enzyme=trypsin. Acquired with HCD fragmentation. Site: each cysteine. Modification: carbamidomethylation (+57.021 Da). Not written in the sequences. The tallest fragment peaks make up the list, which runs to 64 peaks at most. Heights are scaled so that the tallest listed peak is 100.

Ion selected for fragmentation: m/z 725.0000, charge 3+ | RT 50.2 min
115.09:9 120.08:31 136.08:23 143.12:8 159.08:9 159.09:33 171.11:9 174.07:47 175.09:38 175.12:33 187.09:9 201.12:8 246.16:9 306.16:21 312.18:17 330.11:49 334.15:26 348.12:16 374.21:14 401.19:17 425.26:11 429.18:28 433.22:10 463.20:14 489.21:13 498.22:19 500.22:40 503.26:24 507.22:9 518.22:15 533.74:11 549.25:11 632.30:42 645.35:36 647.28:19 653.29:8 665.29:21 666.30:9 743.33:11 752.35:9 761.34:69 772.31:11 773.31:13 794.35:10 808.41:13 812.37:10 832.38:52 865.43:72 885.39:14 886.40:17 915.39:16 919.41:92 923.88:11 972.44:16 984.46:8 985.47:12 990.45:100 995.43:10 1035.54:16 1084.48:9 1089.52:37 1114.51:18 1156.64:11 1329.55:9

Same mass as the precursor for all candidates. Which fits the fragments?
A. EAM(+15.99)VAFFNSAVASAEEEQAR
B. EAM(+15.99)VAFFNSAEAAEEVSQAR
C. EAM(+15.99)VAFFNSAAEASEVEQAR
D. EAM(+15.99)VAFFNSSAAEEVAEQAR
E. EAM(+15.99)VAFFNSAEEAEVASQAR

A
Matched b and y ions: 15 for A, 9 for B, 10 for C, 8 for D and 9 for E.

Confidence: 99%
Peaks accounted for: 175.12: y1, 246.16: y2, 374.21: y3, 503.26: y4, 632.30: y5, 761.34: y6, 832.38: y7, 919.41: y8, 990.45: y9, 1089.52: y10, 348.12: b3, 518.22: b5, 665.29: b6, 812.37: b7, 1084.48: b10, 743.33: y6-H2O, 972.44: y9-H2O, 330.11: b3-H2O, 429.18: b4-H2O, 500.22: b5-H2O, 647.28: b6-H2O, 794.35: b7-H2O, 995.43: b9-H2O, 143.12: VA-CO internal, 159.08: SA internal, 171.11: VA internal, 120.08: imm F